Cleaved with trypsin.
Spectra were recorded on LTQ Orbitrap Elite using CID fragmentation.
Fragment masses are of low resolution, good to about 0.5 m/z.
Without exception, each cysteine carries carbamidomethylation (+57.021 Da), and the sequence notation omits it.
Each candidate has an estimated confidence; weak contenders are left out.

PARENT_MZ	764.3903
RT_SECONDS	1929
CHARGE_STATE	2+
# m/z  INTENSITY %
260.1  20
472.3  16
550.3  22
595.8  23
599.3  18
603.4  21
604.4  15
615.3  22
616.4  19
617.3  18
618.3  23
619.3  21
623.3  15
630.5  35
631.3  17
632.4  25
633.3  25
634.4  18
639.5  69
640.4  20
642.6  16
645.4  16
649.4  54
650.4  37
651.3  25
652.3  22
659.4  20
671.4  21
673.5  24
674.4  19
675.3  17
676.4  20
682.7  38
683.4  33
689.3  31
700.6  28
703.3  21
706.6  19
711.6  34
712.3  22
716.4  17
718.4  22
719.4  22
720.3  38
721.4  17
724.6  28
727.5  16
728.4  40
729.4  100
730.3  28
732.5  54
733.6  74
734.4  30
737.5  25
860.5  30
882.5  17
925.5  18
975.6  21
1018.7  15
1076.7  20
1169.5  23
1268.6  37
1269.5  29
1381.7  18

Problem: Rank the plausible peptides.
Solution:
1. YSSNTDKEMLVLK - 99%

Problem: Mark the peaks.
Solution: 260.1 -> y2 | 472.3 -> y4 | 595.8 -> y10^2 | 603.4 -> y5 | 639.5 -> y11^2 | 732.5 -> y6 | 860.5 -> y7 | 925.5 -> b8 | 975.6 -> y8 | 1076.7 -> y9 | 1169.5 -> b10 | 1268.6 -> b11 | 1269.5 -> b11+i | 1381.7 -> b12

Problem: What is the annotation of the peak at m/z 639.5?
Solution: The peak at m/z 639.5 is y11^2: the last 11 residues (SNTDKEMLVLK), charge 2+.